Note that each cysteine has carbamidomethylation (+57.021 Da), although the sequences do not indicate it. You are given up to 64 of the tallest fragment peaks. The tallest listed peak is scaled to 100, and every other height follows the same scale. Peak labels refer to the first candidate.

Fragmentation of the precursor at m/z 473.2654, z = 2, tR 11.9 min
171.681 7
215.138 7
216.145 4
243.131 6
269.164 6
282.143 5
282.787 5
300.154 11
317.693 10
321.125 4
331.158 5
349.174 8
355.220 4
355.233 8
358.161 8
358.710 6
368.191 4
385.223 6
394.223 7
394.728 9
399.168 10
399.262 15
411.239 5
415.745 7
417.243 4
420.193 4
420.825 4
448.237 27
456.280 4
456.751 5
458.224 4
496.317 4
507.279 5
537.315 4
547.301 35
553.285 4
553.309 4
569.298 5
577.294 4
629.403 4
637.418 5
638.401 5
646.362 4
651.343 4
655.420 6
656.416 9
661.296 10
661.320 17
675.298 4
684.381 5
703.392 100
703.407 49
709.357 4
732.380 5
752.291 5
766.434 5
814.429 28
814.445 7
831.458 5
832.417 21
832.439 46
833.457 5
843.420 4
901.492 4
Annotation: y3 +SDK = 349.174 | y4 +V = 448.237 | y5 +V = 547.301 | y6 +V = 646.362 | y7 +G = 703.392 | y8 +E = 832.439 | b2 +LE = 243.131 | b3 +G = 300.154 | b7 = 684.381 | y3-H2O = 331.158 | y8-H2O = 814.429 | b3-H2O = 282.143 | a2 = 215.138 | internal-GVVV = 355.233
Best candidate: LEGVVVSDK (firm, 99%)
Chemical formula: C41H72N10O15
Explained intensity: 46%
Cleavages seen: 7 of 8
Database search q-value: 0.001
Source protein: Small ribosomal subunit protein uS17 (rpsQ, Q9A8U4)
Location: 6-14
Organism: Caulobacter vibrioides
Observed mass: 944.516 Da

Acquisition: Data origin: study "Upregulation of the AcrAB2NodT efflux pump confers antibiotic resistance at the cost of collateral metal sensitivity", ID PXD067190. The sample material stems from Caulobacter vibrioides. The sample: material: whole cells (total protein fraction). Enzyme: trypsin. Instrument for these spectra: timsTOF Pro.